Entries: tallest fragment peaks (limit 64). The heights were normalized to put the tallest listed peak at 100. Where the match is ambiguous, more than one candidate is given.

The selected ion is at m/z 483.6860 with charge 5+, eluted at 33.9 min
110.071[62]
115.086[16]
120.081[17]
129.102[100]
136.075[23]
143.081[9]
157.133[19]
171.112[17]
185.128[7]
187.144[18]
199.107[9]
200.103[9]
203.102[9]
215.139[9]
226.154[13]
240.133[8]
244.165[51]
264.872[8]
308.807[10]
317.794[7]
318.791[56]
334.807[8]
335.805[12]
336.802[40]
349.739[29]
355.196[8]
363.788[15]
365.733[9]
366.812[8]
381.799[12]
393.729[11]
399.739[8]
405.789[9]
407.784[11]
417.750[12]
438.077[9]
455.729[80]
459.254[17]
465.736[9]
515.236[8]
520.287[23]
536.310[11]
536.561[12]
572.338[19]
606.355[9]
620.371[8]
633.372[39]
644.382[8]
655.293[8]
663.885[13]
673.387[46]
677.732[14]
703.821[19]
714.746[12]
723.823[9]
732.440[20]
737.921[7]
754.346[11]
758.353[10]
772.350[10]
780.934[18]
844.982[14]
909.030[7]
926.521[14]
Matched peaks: {"y4": 520.287, "y5": 633.372, "y6": 732.440, "y8": 926.521, "y11²⁺": 620.371, "y12²⁺": 663.885, "y14²⁺": 780.934, "y15²⁺": 844.982, "y16²⁺": 909.030, "y16³⁺": 606.355, "y18³⁺": 677.732, "b2": 185.128, "y2-H2O": 199.107, "b10-NH3²⁺": 536.310, "a2": 157.133, "imm. H": 110.071, "imm. F": 120.081}
Best match: LAAQTIKKSFSGKKGHVLFRPT
Confidence: almost certain, 99%
Modifications: none; Elemental formula: C111H184N32O28; Precursor error: -0.9 ppm; Share of listed intensity explained: 26%; Bond coverage: 11 of 21; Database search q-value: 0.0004; Protein's organism: Homo sapiens; Stretches of unproven order: L1-A2, A3-Q4, T5-I6, S9-F10, G12-K14, G15-H16, F19-T22

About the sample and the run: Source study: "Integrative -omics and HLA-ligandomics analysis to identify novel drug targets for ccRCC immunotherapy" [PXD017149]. The sample was obtained from Homo sapiens. Sample details: material: tumor tissue; clinical group: clear cell renal cell carcinoma; extract: HLA class II peptides (Tü39 and L243 immunoprecipitation). Prep note: protease digestion skipped. The mass spectrometer used was LTQ Orbitrap, with HCD as the fragmentation method.